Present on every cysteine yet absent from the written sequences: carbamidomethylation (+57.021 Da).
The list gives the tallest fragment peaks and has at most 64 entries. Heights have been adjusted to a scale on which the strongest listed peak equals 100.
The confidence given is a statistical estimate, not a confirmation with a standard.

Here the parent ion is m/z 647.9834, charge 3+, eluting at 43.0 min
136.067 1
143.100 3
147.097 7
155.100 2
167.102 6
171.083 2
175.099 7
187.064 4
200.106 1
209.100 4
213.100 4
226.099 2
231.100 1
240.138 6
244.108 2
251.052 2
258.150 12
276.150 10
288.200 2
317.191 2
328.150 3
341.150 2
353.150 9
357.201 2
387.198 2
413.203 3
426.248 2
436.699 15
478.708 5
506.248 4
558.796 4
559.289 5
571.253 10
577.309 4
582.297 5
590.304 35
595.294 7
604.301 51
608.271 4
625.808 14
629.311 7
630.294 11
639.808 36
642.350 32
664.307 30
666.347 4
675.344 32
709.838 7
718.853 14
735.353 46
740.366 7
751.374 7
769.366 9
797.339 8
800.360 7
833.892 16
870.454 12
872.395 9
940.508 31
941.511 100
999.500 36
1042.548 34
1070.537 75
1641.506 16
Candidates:
* KRELDVEEAHAASTEEK, 99%
Molecular formula: C80H132N24O32; Calculated monoisotopic mass: 1940.9439 Da; Matched intensity: 58%; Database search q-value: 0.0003; Species: Homo sapiens; Neutral mass: 1940.928 Da; Stretches of unproven order: K1-D5, V6-E7, E16-K17
Explained peaks: y2 276.150, y4 506.248, y6 664.307, y7 735.353, y8 872.395, y8 2+ 436.699, b5 642.350, b7 870.454, b8 999.500, b9 1070.537, b10 2+ 604.301, b11 2+ 639.808, b12 2+ 675.344, b13 2+ 718.853, b14 2+ 769.366, b15 2+ 833.892, y2-H2O 258.150, b10-H2O 2+ 595.294, b12-H2O 2+ 666.347, b13-H2O 2+ 709.838, a9 1042.548, internal AH 209.100

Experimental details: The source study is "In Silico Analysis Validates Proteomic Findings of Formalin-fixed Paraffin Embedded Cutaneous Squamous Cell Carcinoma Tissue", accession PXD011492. Organism: Homo sapiens. Recorded for this sample: material: skin tissue, formalin-fixed paraffin-embedded, laser-capture microdissected; clinical group: cutaneous squamous cell carcinoma tumor. Protease for the digest: trypsin. Analysis was carried out on LTQ Orbitrap.